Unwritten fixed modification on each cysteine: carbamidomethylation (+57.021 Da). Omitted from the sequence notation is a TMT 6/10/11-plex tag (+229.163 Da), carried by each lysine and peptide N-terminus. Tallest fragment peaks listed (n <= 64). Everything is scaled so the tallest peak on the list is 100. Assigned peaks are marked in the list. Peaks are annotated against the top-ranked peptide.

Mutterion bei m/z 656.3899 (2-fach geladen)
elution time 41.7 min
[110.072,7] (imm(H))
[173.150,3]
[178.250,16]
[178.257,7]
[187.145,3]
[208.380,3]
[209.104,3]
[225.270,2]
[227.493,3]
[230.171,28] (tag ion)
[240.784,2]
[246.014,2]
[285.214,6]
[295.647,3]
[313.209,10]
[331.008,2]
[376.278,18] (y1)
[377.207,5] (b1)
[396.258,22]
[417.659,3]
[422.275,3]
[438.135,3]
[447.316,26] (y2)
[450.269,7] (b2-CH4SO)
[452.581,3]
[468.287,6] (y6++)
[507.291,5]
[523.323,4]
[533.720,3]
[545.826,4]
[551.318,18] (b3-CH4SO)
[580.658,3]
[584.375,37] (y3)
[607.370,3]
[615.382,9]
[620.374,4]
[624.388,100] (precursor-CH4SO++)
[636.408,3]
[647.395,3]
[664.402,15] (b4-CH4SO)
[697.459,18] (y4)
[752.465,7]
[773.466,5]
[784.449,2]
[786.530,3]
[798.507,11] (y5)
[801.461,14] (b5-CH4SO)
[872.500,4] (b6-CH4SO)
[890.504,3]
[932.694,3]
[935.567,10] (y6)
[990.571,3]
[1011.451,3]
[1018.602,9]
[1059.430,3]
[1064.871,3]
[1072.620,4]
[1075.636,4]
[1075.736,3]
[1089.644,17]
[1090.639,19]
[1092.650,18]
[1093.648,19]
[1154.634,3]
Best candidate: M[Oxidation]HTIHAK
ID confidence: 99%
Modified residues: oxidation on M1
Elemental formula: C52[13C]8H100N14[15N]2O14S
Share of listed intensity explained: 54%
Bonds covered: 6 of 6
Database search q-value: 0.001
Protein's organism: Desulfitobacterium hafniense
Neutral mass: 1310.765 Da
Residues the ladder does not order: none

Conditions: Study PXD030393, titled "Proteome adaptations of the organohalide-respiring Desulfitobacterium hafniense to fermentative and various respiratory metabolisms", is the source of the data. The sample was prepared from Desulfitobacterium hafniense DCB-2. The sample: strain: DCB-2; material: cells; extract: OFF-Gel peptide fraction; fraction: 12. Enzyme used for proteolysis: trypsin. Spectra were acquired by HCD fragmentation; the instrument was Orbitrap Fusion Lumos.